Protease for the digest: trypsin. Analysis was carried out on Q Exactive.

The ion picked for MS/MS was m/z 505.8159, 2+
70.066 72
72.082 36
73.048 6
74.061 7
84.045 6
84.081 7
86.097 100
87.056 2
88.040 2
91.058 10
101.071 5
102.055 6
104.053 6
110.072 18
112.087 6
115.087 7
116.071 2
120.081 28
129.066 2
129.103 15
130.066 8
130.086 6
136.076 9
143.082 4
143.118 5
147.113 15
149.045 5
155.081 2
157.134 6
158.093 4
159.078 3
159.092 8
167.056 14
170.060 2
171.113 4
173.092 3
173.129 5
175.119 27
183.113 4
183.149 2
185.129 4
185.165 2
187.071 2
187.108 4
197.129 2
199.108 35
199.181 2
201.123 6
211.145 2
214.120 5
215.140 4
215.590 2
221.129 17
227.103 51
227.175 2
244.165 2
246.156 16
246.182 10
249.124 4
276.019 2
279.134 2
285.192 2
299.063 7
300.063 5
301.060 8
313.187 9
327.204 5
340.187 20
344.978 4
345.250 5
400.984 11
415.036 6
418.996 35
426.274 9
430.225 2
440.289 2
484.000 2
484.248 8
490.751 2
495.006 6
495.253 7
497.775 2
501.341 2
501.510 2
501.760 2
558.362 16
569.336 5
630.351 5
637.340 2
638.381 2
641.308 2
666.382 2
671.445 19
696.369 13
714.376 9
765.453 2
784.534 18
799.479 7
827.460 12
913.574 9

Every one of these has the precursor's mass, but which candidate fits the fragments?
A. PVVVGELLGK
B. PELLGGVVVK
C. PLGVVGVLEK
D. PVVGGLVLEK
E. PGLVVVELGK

Candidate B.

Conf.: 99%
Ions assigned: imm. P at 70.066, imm. V at 72.082, imm. E-18 at 84.045, imm. K-17 at 84.081, imm. L/I at 86.097, imm. E at 102.055, y_1-18 at 129.103, y_1-17 at 130.086, int LG-28 at 143.118, y_1 at 147.113, int LG at 171.113, a_2 at 199.108, int LL-28 at 199.181, int GGV at 214.120, b_2 at 227.103, int LL at 227.175, y_2 at 246.182, int GGVV at 313.187, int LGGV at 327.204, b_3 at 340.187, y_3 at 345.250, y_5 at 501.341, y_6 at 558.362, b_7 at 666.382, y_7 at 671.445, b_8 at 765.453, y_8 at 784.534, y_9 at 913.574